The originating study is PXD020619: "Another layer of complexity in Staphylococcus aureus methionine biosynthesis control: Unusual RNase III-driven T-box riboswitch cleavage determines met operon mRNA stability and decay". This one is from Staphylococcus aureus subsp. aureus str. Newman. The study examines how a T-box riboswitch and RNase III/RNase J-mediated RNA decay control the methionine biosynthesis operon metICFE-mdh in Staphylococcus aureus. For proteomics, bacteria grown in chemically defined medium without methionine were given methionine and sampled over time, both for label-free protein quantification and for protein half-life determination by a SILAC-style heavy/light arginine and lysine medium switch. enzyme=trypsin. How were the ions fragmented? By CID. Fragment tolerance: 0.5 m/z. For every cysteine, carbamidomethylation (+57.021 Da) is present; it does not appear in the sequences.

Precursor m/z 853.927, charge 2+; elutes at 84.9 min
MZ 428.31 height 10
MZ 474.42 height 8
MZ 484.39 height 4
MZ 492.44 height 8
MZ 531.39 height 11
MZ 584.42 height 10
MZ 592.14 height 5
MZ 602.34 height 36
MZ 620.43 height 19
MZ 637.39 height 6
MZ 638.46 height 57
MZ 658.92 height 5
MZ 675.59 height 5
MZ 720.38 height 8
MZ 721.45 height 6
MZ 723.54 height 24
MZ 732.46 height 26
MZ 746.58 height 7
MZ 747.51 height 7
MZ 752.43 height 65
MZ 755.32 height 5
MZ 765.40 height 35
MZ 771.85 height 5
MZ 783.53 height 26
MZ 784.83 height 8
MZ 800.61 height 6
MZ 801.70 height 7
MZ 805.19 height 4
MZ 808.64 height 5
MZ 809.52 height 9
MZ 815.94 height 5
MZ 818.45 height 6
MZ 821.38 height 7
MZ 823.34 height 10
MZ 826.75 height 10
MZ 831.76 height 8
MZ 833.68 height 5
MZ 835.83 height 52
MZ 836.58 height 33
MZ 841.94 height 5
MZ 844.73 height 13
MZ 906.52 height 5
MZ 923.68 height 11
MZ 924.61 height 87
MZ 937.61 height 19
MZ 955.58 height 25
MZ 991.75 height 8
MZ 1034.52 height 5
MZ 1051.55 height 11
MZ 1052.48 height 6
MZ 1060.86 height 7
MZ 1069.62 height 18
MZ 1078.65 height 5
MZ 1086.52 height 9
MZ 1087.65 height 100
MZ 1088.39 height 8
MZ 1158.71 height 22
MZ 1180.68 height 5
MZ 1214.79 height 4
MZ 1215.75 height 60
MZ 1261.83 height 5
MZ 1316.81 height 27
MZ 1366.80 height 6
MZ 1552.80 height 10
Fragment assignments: 428.31 (y4) | 474.42 (b5-H2O) | 492.44 (b5) | 531.39 (b6-H2O) | 602.34 (b7-H2O) | 620.43 (b7) | 638.46 (y6) | 658.92 (y13 2+) | 723.54 (y14-H2O 2+) | 732.46 (y14 2+) | 752.43 (y7) | 765.40 (b8-H2O) | 783.53 (b8) | 836.58 (y8-NH3 or b9-H2O) | 906.52 (y9-H2O) | 924.61 (y9) | 937.61 (b10-H2O) | 955.58 (b10) | 1051.55 (b11-H2O) | 1052.48 (b11-H2O isotope) | 1069.62 (b11) | 1087.65 (y10) | 1158.71 (y11) | 1215.75 (y12) | 1261.83 (b13-H2O) | 1316.81 (y13) | 1366.80 (b14) | 1552.80 (b16)
Potential peptides: {"SGVFTGAYATNPLSGEK(+8.01)": "very high, 99%"}
Modified residues: a heavy SILAC label on K17
Elemental formula: C69[13C]6H115N17[15N]2O26
Monoisotopic mass: 1705.8403 Da
Intensity explained: 72%
Bond coverage: 11 of 16
From protein: Leucine--tRNA ligase (leuS, A6QHU1)
Protein positions: 302-318
Neutral mass: 1705.839 Da
Stretches of unproven order: S1-V3, A9-T10, P12-L13, G15-E16